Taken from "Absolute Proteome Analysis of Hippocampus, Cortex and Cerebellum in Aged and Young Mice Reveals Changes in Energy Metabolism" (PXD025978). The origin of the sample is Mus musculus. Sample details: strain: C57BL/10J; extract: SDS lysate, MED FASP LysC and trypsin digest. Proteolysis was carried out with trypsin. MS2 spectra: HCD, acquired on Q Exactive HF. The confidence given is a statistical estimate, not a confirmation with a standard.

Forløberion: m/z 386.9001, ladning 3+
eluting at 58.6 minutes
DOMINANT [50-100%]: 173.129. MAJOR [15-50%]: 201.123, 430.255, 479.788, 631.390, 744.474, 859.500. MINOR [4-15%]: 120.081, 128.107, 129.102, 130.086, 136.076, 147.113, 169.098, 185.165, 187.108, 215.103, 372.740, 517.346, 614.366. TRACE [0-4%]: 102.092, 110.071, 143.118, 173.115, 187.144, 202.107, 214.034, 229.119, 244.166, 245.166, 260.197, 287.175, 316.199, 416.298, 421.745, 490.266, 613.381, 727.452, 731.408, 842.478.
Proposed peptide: SLVDLNTRLK, 99%
Molecular formula: C50H91N15O16
Precursor error: +1.4 ppm
Share of listed intensity explained: 86%
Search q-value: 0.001
Cleavage: one end was not made by the enzyme
Stretches of unproven order: S1-L2
Matched peaks: [(173.129, "a2"), (201.123, "b2"), (631.390, "y5"), (859.500, "y7"), (479.788, "y8(2+)"), (430.255, "y7(2+)"), (744.474, "y6"), (372.740, "y6(2+)"), (215.103, "internal-VD"), (517.346, "y4"), (147.113, "y1"), (187.108, "internal-VD-CO"), (129.102, "y1-H2O"), (130.086, "y1-NH3"), (614.366, "y5-NH3"), (842.478, "y7-NH3"), (727.452, "y6-NH3"), (229.119, "internal-DL"), (416.298, "y3"), (421.745, "y7-NH3(2+)"), (260.197, "y2"), (613.381, "y5-H2O"), (316.199, "y5(2+)")]